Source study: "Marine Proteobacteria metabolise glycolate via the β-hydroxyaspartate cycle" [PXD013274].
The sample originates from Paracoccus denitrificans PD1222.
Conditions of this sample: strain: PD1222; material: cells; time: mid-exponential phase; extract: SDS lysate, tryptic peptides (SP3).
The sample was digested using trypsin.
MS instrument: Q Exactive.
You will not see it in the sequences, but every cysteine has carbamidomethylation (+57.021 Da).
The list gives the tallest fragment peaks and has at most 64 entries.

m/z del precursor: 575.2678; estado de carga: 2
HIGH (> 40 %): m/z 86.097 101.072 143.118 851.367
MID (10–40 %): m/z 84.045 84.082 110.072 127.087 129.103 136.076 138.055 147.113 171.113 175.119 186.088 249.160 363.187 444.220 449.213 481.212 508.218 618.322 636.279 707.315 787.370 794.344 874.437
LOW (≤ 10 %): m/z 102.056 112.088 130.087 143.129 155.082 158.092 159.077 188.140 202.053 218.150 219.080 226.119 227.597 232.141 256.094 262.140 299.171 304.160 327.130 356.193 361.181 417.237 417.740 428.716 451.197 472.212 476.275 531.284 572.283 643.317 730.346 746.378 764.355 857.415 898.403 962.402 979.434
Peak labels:
E-H2O immonium 84.045
L/I immonium 86.097
Q immonium 101.072
E immonium 102.056
R-NH3 immonium 112.088
a2 143.118
y1-NH3 158.092
int SA 159.077
b2 171.113
y1 175.119
int QG 186.088
b3 299.171
y2 304.160
b4 356.193
y4-CH4SO 444.220
y3 451.197
y9-H2O^2 481.212
y4 508.218
y5-CH4SO 572.283
y5 636.279
y6-CH4SO 643.317
y6 707.315
y7-CH4SO 730.346
y8-CH4SO 787.370
y7 794.344
y8 851.367
y9-NH3 962.402
y9 979.434
Suggested sequence: GLQGSAQGM[+15.9949]ER (high)
Chemical formula: C44H76N16O18S; Monoisotopic mass: 1148.5244 Da; Mass error: -2.9 ppm; Matched intensity: 66%; Species: Paracoccus denitrificans; Observed mass: 1148.521 Da